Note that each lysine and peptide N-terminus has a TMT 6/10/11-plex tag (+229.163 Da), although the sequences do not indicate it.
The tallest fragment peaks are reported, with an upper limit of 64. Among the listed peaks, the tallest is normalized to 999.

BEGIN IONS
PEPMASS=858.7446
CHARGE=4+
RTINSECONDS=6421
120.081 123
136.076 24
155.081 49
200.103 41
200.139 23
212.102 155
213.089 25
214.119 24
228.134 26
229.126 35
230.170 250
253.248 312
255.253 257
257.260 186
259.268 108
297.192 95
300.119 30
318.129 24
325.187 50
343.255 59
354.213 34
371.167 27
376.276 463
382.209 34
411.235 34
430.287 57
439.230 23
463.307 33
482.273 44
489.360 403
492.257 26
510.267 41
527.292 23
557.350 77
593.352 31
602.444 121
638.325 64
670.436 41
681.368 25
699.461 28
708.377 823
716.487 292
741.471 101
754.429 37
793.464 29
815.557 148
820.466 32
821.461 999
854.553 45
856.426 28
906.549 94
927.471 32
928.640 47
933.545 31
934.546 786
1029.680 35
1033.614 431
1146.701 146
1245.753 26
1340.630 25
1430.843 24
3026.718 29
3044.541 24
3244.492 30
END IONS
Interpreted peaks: y1 (376.276), y2 (489.360), y3 (602.444), y4 (716.487), y5 (815.557), y6 (928.640), y7 (1029.680), y9 (1245.753), y11 (1430.843), b1 (343.255), b2 (430.287), b3 (593.352), b4 (708.377), b5 (821.461), b6 (934.546), b7 (1033.614), b8 (1146.701), y4-NH3 (699.461), a5 (793.464), a6 (906.549), internal PG (155.081), internal AQ (200.103), internal NL-CO (200.139), internal PGG (212.102), internal VN (214.119), internal NL (228.134), internal SET-H2O (300.119), internal SET (318.129), internal LPGG (325.187), internal PGGLG (382.209), internal PGGLGG (439.230), imm. F (120.081), imm. Y (136.076), tag ion (230.170)
Best candidate: LSYDLIVLPGGLGGAQAFANSETLVNLLK, 99%
Modified residues: only the fixed ones; Formula: C152[13C]8H261N35[15N]2O45; Mass error: +0.3 ppm; Protein match: Protein DJ-1 B (KIW84_056706, A0A9D4X3Y5); Protein positions: 314-342; Neutral mass: 3430.949 Da; Stretches of unproven order: P9-F18, A19-N20, S21-E22

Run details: Material from Lathyrus oleraceus subsp. oleraceus was analysed. Sample details: material: seed protein isolate. The peptides come from proteins digested with trypsin. Note that the instrument was Q Exactive.